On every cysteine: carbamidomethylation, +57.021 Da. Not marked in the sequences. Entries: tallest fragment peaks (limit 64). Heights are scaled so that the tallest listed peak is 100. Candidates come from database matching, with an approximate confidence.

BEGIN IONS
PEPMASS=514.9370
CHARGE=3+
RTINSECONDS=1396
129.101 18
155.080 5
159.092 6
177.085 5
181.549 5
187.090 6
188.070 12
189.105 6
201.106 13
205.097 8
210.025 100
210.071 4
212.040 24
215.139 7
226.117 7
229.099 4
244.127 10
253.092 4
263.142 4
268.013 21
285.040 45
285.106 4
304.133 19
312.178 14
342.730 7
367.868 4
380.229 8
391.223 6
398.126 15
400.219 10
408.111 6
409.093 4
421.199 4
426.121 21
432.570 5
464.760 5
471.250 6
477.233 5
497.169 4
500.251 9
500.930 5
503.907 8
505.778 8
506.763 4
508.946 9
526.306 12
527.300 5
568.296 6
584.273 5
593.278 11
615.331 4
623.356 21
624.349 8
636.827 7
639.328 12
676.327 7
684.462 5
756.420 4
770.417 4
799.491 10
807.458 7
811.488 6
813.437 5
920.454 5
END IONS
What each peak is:
| m/z | ion |
|---|---|
| 226.12 | y2-H2O+ |
| 244.13 | y2+ |
| 312.18 | y6++ |
| 500.25 | b11-H2O++ |
| 508.95 | parent-H2O+++ |
| 526.31 | y5+ |
| 623.36 | y6+ |
| 639.33 | b7+ |
| 920.45 | b10+ |
Matches:
  GGNKPQGPPSPPGKPQ - very likely, 90%
PTMs: none
Mass error: -3.8 ppm
Intensity explained: 15%
Bonds covered: 4 of 15
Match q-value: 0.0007
Protein match: Basic salivary proline-rich protein 2 (PRB2, P02812)
Protein's organism: Homo sapiens
Neutral mass: 1541.789 Da
Residues whose order the peaks leave open: G1-G7, P8-S10, P12-K14, P15-Q16

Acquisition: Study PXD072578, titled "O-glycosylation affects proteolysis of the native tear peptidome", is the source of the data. Sample organism: Homo sapiens. Conditions of this sample: material: tear fluid; extract: endogenous peptides (10 kDa filtrate). A protease was not used on the sample before the peptides were measured. Mass spectrometer: Orbitrap Eclipse. Fragmentation method: HCD.